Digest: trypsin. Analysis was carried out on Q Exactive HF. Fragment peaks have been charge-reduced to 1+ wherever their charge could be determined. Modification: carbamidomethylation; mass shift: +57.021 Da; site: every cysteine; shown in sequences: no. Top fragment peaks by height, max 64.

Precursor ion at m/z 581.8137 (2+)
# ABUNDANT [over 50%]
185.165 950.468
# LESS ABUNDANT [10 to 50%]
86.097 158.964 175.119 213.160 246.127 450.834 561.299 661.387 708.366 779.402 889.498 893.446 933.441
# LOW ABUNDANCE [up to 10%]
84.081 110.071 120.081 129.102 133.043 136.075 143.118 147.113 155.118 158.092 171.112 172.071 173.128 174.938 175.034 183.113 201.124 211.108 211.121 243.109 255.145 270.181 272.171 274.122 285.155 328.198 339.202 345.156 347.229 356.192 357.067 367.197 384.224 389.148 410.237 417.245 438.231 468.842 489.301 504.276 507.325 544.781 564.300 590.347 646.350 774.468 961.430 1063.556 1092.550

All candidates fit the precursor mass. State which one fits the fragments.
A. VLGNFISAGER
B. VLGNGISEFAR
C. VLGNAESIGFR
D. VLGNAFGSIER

It is D, VLGNAFGSIER.

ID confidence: very strong, 99%
Peak annotations: 86.097: L/I immonium | 120.081: F immonium | 143.118: int(LG-CO) | 158.092: y1-NH3 | 171.112: int(LG) | 172.071: int(GN) | 173.128: int(SI-CO) | 175.119: y1 | 183.113: int(SI-H2O) | 185.165: a2 | 201.124: int(SI) | 213.160: b2 | 243.109: int(GNA) | 270.181: b3 | 285.155: int(LGN) | 356.192: int(LGNA) | 367.197: b4-NH3 | 384.224: b4 | 417.245: y3 | 438.231: b5-NH3 | 504.276: y4 | 561.299: y5 | 708.366: y6 | 779.402: y7 | 893.446: y8 | 933.441: y9-NH3 | 950.468: y9 | 1063.556: y10